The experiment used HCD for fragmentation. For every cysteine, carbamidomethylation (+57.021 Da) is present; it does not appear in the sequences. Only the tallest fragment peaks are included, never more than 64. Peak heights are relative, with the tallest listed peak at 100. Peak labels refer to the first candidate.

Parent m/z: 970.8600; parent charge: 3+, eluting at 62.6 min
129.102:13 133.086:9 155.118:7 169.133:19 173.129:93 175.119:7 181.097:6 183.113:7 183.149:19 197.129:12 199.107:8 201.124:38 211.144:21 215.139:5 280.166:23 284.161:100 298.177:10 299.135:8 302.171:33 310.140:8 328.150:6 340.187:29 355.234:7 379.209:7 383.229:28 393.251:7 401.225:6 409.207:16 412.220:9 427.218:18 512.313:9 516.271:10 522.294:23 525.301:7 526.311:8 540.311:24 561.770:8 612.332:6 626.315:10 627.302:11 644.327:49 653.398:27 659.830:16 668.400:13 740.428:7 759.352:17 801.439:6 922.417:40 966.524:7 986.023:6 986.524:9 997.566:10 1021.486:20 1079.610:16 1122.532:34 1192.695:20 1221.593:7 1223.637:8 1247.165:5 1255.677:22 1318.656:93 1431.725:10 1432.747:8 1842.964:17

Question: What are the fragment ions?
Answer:
internal-VP-CO	169.13
a2	173.13
y1	175.12
b2-H2O	183.11
internal-PL-CO	183.15
internal-VP	197.13
b2	201.12
internal-PL	211.14
internal-IT	215.14
internal-TVP-H2O	280.17
b3-H2O	284.16
internal-TVP	298.18
internal-PSN	299.14
b3	302.17
internal-PLE	340.19
y3	379.21
b4-H2O	383.23
internal-PSNI	412.22
internal-PLES	427.22
y4	516.27
internal-PSNIL	525.30
b10-NH3++	526.31
y9++	561.77
y5-NH3	627.30
y5	644.33
y11++	659.83
internal-PLESIK	668.40
y6	759.35
y7	922.42
y17++	986.02
y17++ isotope	986.52
y8	1021.49
y9	1122.53
y10	1221.59
y22-NH3++	1247.17
y22++	1255.68
y11	1318.66
y16	1842.96

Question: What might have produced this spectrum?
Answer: SITVPLESIKPSNILPVTVYDQHGFR
Confidence: confident, 99%

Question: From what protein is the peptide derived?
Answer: ADP-ribosylation factor-binding protein GGA1 (GGA1, Q9UJY5), residues 499 to 524.